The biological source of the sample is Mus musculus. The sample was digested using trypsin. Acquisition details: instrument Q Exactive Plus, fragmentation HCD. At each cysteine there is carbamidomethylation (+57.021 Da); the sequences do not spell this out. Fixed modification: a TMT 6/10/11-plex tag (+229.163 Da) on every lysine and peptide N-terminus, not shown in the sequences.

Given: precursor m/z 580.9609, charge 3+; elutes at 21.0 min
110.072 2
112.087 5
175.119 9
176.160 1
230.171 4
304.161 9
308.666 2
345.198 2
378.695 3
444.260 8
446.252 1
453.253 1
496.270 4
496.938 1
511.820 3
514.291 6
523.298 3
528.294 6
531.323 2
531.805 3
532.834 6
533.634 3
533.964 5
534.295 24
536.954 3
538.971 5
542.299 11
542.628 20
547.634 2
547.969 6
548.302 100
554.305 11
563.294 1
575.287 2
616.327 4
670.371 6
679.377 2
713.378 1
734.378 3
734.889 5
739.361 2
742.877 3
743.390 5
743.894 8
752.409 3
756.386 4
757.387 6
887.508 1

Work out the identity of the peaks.
- 175.119: y1
- 304.161: y2
- 887.508: y5
- 444.260: y5(2+)
- 345.198: b1
- 616.327: b3
- 308.666: b3(2+)
- 514.291: y7-H3PO4(2+)
- 756.386: b5-H3PO4
- 378.695: b5-H3PO4(2+)
- 670.371: b8-H3PO4(2+)
- 734.889: b9-H3PO4(2+)
- 548.302: precursor-H3PO4(3+)
- 575.287: precursor-NH3(3+)
- 112.087: imm. R-NH3
- 230.171: intact tag

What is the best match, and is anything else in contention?
DRDAS(+79.97)PKEER
Posterior probability: 99%

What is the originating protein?
Probable ATP-dependent RNA helicase DDX23 (Ddx23, D3Z0M9), residues 10 to 19.

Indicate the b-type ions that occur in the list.
b1 and b3.

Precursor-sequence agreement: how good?
The error is 0.0 ppm, given a calculated m/z of 580.9609.